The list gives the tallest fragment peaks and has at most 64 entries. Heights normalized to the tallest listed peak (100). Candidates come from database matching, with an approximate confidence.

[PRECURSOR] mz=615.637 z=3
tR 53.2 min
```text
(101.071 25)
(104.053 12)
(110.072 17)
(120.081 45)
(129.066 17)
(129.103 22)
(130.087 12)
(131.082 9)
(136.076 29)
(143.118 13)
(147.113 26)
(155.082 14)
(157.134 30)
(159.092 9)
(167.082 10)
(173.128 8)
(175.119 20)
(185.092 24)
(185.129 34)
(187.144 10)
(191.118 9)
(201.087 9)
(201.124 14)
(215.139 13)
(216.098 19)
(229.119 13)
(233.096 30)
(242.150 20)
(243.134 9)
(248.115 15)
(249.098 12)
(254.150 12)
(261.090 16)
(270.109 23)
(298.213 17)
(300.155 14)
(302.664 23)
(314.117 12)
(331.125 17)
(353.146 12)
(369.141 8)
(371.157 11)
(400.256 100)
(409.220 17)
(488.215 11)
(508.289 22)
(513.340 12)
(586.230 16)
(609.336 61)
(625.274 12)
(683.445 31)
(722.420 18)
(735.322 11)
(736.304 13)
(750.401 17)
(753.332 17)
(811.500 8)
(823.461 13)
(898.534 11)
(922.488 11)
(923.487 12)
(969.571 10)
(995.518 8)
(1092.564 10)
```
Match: QHPDFQPGDTITVAYR
Conf.: 99%
Modifications: none
Molecular formula: C82H121N23O26
Theoretical neutral mass: 1843.8853 Da
Bond coverage: 9 of 15
Residues the ladder does not order: Q1-F5, G8-D9, A14-Y15
Fragment matches:
175.119 → y1
409.220 → y3
508.289 → y4
609.336 → y5
722.420 → y6
823.461 → y7
995.518 → y9
1092.564 → y10
625.274 → b5
753.332 → b6
248.115 → b2-H2O
249.098 → b2-NH3
735.322 → b6-H2O
736.304 → b6-NH3
101.071 → a1
270.109 → int. PGD
371.157 → int. PGDT
488.215 → int. PDFQ
110.072 → immonium H
120.081 → immonium F
136.076 → immonium Y

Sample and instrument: Faecal microbial cells extracted in phosphate/Tween buffer, SDS lysis with bead beating, acetone/methanol precipitation, LysC/trypsin digestion, C18 StageTips; EASY-nLC 1200 with 20 cm C18 column, 113 min gradient, Q Exactive HF top-12 DDA with HCD. Conditions of this sample: organism: mouse gut metagenome; material: faeces. Digest: trypsin. Instrument and fragmentation method: Q Exactive HF, HCD.